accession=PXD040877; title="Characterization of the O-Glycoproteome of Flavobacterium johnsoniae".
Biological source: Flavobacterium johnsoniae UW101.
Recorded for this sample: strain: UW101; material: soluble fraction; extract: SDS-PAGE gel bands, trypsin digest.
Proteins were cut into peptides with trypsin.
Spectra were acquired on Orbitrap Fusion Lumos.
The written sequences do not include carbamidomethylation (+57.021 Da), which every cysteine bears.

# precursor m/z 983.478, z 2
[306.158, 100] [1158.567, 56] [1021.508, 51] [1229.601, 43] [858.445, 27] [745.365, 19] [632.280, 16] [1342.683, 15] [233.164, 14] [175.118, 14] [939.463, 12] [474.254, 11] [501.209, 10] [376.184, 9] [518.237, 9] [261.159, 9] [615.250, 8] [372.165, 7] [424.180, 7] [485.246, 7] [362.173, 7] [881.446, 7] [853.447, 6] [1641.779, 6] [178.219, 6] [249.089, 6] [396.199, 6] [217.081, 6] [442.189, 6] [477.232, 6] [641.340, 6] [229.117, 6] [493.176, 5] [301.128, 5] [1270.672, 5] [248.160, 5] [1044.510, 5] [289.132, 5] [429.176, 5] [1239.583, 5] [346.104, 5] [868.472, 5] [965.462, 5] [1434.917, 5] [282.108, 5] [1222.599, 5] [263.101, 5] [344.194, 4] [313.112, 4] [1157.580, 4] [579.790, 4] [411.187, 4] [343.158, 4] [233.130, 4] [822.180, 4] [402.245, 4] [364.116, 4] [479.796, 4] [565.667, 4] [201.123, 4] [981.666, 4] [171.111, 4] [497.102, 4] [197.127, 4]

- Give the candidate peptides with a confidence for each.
  LFDTM[+15.9949]IAHYLINPDMR (confidence 99%)

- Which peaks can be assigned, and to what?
  y2	306.158
y9	1158.567
y8	1021.508
y10	1229.601
y7	858.445
y6	745.365
y5	632.280
y11	1342.683
a2	233.164
y1	175.118
y4-NH3	501.209
b3	376.184
y4	518.237
b2	261.159
y5-NH3	615.250
int AHY	372.165
int IAHY	485.246
int TM[+15.9949]I	362.173
b8-CH4SO	881.446
int TM[+15.9949]	249.089
int DT	217.081
b4	477.232
int HY	301.128
b11-CH4SO	1270.672
b9-CH4SO	1044.510
y2-NH3	289.132
int DTM[+15.9949]-H2O	346.104
int FD	263.101
y9(2+)	579.790
int DTM[+15.9949]	364.116

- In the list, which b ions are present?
  b2, b3 and b4.

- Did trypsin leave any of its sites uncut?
  No site was missed.

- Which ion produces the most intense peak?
  mz=306.158; ion=y2; description=the last 2 residues (MR), charge 1+

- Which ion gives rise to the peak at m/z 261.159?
  Peak m/z 261.159 -> b2: the first 2 residues (LF), charge 1+.